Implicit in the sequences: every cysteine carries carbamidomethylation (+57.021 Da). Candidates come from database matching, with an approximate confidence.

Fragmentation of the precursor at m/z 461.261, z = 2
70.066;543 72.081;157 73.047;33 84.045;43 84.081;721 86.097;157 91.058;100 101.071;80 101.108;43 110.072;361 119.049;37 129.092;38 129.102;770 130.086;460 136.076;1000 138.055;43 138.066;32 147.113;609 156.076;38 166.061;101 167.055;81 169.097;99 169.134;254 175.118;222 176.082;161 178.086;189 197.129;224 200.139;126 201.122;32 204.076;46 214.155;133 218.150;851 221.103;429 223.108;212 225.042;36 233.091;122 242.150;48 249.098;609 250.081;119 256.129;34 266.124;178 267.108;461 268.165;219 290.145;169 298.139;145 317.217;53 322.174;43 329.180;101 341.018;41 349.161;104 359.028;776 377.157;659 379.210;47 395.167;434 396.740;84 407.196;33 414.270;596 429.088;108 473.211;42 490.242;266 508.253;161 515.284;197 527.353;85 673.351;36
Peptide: no confident match
Neutral mass: 920.507 Da

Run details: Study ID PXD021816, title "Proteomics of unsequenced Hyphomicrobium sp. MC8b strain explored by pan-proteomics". The specimen is from Hyphomicrobium sp. MC8b. Recorded for this sample: strain: MC8b; material: cells; medium: mineral minimal medium; time: exponential phase; genome: PRJEB40967. Digestion enzyme: trypsin. Mass spectrometer: Q Exactive HF.